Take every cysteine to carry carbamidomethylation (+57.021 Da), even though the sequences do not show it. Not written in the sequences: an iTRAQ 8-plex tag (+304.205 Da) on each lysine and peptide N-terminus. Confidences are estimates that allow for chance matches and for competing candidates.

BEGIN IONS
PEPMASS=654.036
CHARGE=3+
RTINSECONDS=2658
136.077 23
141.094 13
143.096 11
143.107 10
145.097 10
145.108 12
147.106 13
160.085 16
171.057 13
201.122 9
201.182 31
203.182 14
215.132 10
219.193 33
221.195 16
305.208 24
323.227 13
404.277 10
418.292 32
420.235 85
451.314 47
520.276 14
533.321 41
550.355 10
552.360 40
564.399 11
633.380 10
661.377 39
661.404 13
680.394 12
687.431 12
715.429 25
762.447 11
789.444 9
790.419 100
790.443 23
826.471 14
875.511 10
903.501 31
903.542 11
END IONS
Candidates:
#1 DIQELLTQYTK: 0.90
PTMs: only the fixed ones
Explained intensity: 54%
Bonds covered: 8 of 10
Protein: Signal recognition particle 54 kDa protein (Srp54c, E9PXC0)
Position in protein: 416-426
Organism: Mus musculus
Order not shown by the fragments: L6-Q8
Fragment annotation:
ion	m/z
y1	451.314
y2	552.360
y3	715.429
b1	420.235
b2	533.321
b3	661.377
b4	790.419
b5	903.501
a3	633.380
a5	875.511
Imm-Y	136.077
tag ion	305.208

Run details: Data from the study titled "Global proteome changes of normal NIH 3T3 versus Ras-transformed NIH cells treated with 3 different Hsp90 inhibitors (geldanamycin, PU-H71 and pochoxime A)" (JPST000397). The sample under study is from Mus musculus. Recorded for this sample: material: cultured fibroblast cells; time: 24 h treatment; medium: DMEM with 10% fetal bovine serum; mixed in run: normal NIH-3T3 and Ras-transformed NIH-3T3 cells treated with vehicle (DMSO), geldanamycin, PU-H71 or pochoxime A. Digest: trypsin. Instrument | TripleTOF 5600.